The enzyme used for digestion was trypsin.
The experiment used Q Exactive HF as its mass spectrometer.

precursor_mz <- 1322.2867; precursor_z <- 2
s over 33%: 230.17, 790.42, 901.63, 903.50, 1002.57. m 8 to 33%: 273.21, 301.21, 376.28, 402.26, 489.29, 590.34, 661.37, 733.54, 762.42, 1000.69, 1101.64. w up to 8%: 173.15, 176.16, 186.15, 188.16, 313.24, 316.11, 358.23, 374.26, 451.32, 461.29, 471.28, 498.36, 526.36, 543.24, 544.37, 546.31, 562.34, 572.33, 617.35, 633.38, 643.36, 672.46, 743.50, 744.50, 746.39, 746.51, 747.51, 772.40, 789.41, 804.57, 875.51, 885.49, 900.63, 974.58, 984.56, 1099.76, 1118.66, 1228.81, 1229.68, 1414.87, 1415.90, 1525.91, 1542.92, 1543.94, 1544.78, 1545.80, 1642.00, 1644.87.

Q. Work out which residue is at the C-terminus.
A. K, that is, lysine.

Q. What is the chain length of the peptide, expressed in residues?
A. Number of residues: 19.

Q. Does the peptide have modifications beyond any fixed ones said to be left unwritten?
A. Yes: a TMT 6/10/11-plex tag on the N-terminus, a TMT 6/10/11-plex tag on K18 and a TMT 6/10/11-plex tag on K19.

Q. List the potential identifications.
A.
1. [+229.1629]-ATSTAELVVQGEEVVPAK[+229.1629]K[+229.1629], probability 99%

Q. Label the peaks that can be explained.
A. 230.17 tag ion, 273.21 a1+, 301.21 b1+, 316.11 int. GEE, 374.26 a2+, 376.28 y1+, 402.26 b2+, 461.29 a3+, 471.28 b3-H2O+, 489.29 b3+, 526.36 int. PAK[+229.1629], 562.34 a4+, 572.33 b4-H2O+, 590.34 b4+, 633.38 a5+, 643.36 b5-H2O+, 661.37 b5+, 733.54 y2+, 762.42 a6+, 772.40 b6-H2O+, 790.42 b6+, 804.57 y3+, 875.51 a7+, 885.49 b7-H2O+, 901.63 y4+, 903.50 b7+, 974.58 a8+, 984.56 b8-H2O+, 1000.69 y5+, 1002.57 b8+, 1099.76 y6+, 1101.64 b9+, 1228.81 y7+, 1414.87 y9+, 1525.91 y10-NH3+, 1542.92 y10+, 1543.94 y10+ iso1, 1642.00 y11+

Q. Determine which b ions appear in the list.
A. b1, b2, b3, b4, b5, b6, b7, b8 and b9.